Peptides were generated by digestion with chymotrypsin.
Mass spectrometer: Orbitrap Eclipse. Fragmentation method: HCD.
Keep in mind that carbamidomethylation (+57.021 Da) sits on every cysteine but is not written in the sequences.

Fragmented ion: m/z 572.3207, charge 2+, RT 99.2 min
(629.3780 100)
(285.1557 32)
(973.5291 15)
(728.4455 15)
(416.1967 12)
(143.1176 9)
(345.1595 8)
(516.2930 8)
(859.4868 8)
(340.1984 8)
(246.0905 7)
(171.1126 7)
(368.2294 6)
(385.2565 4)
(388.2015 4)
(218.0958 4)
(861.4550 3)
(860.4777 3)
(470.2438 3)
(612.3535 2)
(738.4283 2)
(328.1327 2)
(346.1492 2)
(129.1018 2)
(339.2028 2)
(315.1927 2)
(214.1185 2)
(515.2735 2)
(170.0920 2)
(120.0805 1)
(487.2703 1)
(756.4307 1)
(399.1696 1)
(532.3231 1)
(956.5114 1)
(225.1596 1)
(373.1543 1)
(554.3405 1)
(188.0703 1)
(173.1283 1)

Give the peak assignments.
120.0805 imm(F) | 143.1176 a2 | 171.1126 b2 | 214.1185 internal VN | 218.0958 internal NM-CO | 246.0905 internal NM | 285.1557 b3 | 315.1927 y5++ | 345.1595 internal VNM | 368.2294 y3-NH3 | 385.2565 y3 | 388.2015 a4 | 399.1696 b4-NH3 | 416.1967 b4 | 487.2703 y8++ | 532.3231 y4 | 612.3535 y5-NH3 | 629.3780 y5 | 728.4455 y6 | 859.4868 y7 | 956.5114 y8-NH3 | 973.5291 y8

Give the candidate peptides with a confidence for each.
  AVNMVPFPRL, almost certain

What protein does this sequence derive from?
Tubulin beta-3 chain (TUBB3, Q13509), residues 254 to 263 (other genes whose proteins hold it: 9).

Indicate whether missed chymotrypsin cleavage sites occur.
None were missed.

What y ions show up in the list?
y3, y4, y5, y6, y7 and y8.

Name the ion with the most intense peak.
The identity of the m/z 629.3780 peak is y5: the last 5 residues (PFPRL), charge 1+.